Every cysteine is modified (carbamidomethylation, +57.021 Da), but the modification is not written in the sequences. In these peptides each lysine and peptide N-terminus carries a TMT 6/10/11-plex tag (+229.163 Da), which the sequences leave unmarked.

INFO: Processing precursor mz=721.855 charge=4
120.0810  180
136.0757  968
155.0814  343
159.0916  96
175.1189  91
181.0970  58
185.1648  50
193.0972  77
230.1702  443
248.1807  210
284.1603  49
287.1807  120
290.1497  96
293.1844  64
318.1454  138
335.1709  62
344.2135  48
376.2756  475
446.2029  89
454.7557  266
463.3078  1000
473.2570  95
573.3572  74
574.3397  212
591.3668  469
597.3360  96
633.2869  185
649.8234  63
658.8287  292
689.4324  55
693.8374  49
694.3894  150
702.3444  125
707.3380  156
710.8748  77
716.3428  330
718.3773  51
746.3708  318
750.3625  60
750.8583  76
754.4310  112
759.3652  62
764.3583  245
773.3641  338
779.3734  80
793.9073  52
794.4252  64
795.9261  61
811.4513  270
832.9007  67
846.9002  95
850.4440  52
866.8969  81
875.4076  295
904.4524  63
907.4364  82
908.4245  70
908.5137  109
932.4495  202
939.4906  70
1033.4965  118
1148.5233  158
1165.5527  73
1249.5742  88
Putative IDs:
- NECLWTDM(ox)LSNFGYPGYQSK - 85%
Modifications: oxidation on M8
Matched intensity: 61%
Cleavages seen: 13 of 19
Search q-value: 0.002
Protein's organism: Homo sapiens
Peak identities: 376.2756: y1, 463.3078: y2, 591.3668: y3, 754.4310: y4, 811.4513: y5, 454.7557: y6++, 344.2135: b1, 473.2570: b2, 633.2869: b3, 746.3708: b4, 932.4495: b5, 1033.4965: b6, 1148.5233: b7, 573.3572: y3-H2O, 574.3397: y3-NH3, 287.1807: y3-H2O++, 794.4252: y5-NH3, 718.3773: a4, 904.4524: a5, 155.0814: int. PG, 318.1454: int. GYP, 446.2029: int. PGYQ, 120.0810: immonium F, 136.0757: immonium Y, 159.0916: immonium W, 230.1702: cleaved tag

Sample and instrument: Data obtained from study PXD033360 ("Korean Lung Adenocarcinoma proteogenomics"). Sample organism: Homo sapiens. The sample: material: lung tissue; clinical group: never-smoker lung adenocarcinoma without EGFR or ALK alteration; extract: tryptic peptides, high-pH reversed-phase fraction, global proteome; fraction: 3. The peptides result from digestion with trypsin. Instrument and fragmentation method: Q Exactive, HCD.